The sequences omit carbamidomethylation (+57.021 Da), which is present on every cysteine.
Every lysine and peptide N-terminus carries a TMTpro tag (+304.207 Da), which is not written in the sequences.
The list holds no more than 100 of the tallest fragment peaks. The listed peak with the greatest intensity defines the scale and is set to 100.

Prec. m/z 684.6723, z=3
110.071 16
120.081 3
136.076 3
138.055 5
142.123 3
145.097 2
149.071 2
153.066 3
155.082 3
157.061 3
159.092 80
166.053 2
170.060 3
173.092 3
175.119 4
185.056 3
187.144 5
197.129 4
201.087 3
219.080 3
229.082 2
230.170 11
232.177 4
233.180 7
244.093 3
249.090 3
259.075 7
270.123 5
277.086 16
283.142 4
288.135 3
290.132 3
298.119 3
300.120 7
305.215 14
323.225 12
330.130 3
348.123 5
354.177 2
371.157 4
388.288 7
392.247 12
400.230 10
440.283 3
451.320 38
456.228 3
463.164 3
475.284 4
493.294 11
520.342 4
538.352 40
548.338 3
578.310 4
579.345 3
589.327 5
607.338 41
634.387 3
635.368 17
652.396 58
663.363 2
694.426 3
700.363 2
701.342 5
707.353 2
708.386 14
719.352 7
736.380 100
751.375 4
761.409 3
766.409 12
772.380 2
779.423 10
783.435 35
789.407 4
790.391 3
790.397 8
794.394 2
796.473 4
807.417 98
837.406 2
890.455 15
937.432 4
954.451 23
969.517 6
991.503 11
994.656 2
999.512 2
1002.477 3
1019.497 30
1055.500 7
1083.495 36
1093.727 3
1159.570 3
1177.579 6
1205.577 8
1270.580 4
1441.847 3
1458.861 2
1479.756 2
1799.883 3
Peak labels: y1 at 451.320 | y2 at 538.352 | y3 at 652.396 | y4 at 783.435 | y5 at 969.517 | b1 at 392.247 | b2 at 493.294 | b3 at 607.338 | b4 at 736.380 | b5 at 807.417 | b6 at 954.451 | b7 at 1083.495 | y2-H2O at 520.342 | y3-H2O at 634.387 | y3-NH3 at 635.368 | y4-NH3 at 766.409 | b2-H2O at 475.284 | b3-H2O at 589.327 | b4-NH3 at 719.352 | b5-H2O at 789.407 | b5-NH3 at 790.391 | b6-CH4SO at 890.455 | b6-NH3 at 937.432 | b7-CH4SO at 1019.497 | b8-CH4SO at 1205.577 | a3 at 579.345 | a4 at 708.386 | a5 at 779.423 | a7 at 1055.500 | EA-CO internal at 173.092 | EA internal at 201.087 | AM[Oxidation] internal at 219.080 | NE internal at 244.093 | M[Oxidation]E-CO internal at 249.090 | M[Oxidation]E-H2O internal at 259.075 | M[Oxidation]E internal at 277.086 | EAM[Oxidation] internal at 348.123 | M[Oxidation]EW internal at 463.164 | imm. W at 159.092 | cleaved tag at 305.215
Proposed peptide: STNEAM[Oxidation]EWMNSK
Probability: 99%
Calculated mass: 2050.9949 Da | Precursor mass error: +0.1 ppm | Matched intensity: 76% | Bonds covered: 11 of 11 | Species: Rattus norvegicus

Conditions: This sample is of Rattus norvegicus origin. Sample details: material: hippocampus; time: aged (70 weeks old at start); tmt mix: ethanol gavage and water gavage rats; fraction: 22. Digest: trypsin. The instrument was Q Exactive HF.